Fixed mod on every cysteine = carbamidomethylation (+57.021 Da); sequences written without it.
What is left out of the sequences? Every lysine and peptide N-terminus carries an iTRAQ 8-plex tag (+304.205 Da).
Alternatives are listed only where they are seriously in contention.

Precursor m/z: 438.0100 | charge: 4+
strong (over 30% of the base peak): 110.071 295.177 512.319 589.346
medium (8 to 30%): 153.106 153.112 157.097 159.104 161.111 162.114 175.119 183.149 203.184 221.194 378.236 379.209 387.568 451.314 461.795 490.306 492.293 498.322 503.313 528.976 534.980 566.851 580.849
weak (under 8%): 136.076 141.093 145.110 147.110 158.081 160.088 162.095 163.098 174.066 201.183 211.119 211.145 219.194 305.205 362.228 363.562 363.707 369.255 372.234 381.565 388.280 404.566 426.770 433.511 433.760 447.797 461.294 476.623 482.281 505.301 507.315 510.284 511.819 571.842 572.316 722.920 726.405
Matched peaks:
175.119 y1 +R
379.209 y3 +GF
492.293 y4 +L
589.346 y5 +P
295.177 y5^2
726.405 y6 +H
363.707 y6^2
362.228 b1 +G
461.795 b3^2 +QK
512.319 b4^2 +T
580.849 b5^2 +H
387.568 b5^3
476.623 b8^3 +PLG
572.316 y5-17
503.313 b4-18^2
571.842 b5-18^2
433.511 parent-18^4
433.760 parent-17^4
183.149 internal PL-28
211.145 internal PL
110.071 imm H
Possible identities:
  GQKTHPLGFR [99%]
Monoisotopic mass: 1748.0307 Da
Mass error: -11.3 ppm
Bonds covered: 8 of 9
Stretches of unproven order: Q2-K3

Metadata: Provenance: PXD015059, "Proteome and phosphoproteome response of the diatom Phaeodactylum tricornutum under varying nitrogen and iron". organism=Phaeodactylum tricornutum. Sample details: material: cells; fraction: fraction 1. Acquisition was done on LTQ Orbitrap Velos.